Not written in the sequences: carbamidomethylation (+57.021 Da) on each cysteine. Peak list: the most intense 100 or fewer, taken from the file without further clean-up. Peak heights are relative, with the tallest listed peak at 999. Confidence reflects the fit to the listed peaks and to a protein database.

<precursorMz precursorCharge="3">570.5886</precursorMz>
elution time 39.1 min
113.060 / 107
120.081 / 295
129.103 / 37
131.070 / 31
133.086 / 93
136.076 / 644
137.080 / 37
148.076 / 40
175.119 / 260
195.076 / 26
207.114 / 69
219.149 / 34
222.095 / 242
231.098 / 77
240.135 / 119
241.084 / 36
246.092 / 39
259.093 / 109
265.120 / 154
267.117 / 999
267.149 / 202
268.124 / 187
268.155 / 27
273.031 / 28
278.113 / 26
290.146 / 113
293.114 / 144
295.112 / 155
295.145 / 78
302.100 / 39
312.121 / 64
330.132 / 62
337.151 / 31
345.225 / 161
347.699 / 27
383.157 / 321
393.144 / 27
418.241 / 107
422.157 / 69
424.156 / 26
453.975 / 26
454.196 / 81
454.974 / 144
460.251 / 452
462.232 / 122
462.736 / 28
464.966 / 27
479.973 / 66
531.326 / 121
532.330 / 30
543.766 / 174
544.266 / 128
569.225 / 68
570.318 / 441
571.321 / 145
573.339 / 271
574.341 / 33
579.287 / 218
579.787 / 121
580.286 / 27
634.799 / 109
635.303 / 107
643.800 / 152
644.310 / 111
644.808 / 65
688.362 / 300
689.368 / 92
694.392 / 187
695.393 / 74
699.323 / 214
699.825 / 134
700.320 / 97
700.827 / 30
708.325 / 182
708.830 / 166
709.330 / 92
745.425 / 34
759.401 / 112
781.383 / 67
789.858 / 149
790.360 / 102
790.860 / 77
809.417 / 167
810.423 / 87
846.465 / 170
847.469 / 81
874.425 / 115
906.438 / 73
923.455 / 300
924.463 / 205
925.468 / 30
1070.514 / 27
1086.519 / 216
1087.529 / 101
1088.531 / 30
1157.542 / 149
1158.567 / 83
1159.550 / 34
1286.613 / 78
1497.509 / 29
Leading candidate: MYEEAYNDYLKDR
Confidence: almost certain, 99%
Other contenders: none found
Modifications: none; Precursor error: +2.2 ppm; Bonds covered: 12 of 12; Protein: Tetraspanin-2 (TSPAN2, O60636); Position in protein: 123-135; Precursor neutral mass: 1708.744 Da; Residues whose order the peaks leave open: none
Ions assigned: a2 at 267.117; imm(Y) at 136.076; y7 at 923.455; y1 at 175.119; y9²⁺ at 579.287; y8 at 1086.519; y11-H2O²⁺ at 699.323; y7 M+1 at 924.463; y5 at 694.392; y11²⁺ at 708.325; y8²⁺ at 543.766; y6 at 809.417; y11²⁺ M+1 at 708.830; b2 at 295.112; internal-YE-CO at 265.120; y10²⁺ at 643.800; y12²⁺ at 789.858; internal-YE at 293.114; y11-H2O²⁺ M+1 at 699.825; y8²⁺ M+1 at 544.266; y7²⁺ at 462.232; y4 at 531.326; y9²⁺ M+1 at 579.787; y2 at 290.146; internal-EE at 259.093; y10-H2O²⁺ at 634.799; y3 at 418.241; y10-H2O²⁺ M+1 at 635.303; y12²⁺ M+1 at 790.360; y8 M+1 at 1087.529; y11²⁺ M+2 at 709.330; y6 M+1 at 810.423; y10 at 1286.613; internal-EE-CO at 231.098; y12²⁺ M+2 at 790.860; y5 M+1 at 695.393; y7-NH3 at 906.438; internal-YEE at 422.157; internal-EEA-H2O at 312.121; internal-EEA at 330.132; imm(Y) M+1 at 137.080; internal-EE-H2O at 241.084; y7 M+2 at 925.468; y4 M+1 at 532.330; y8 M+2 at 1088.531; y7²⁺ M+1 at 462.736; internal-YND at 393.144; y9²⁺ M+2 at 580.286; y5²⁺ at 347.699; internal-YN at 278.113; b3 at 424.156

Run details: Sample from Homo sapiens. Fragmentation type: HCD.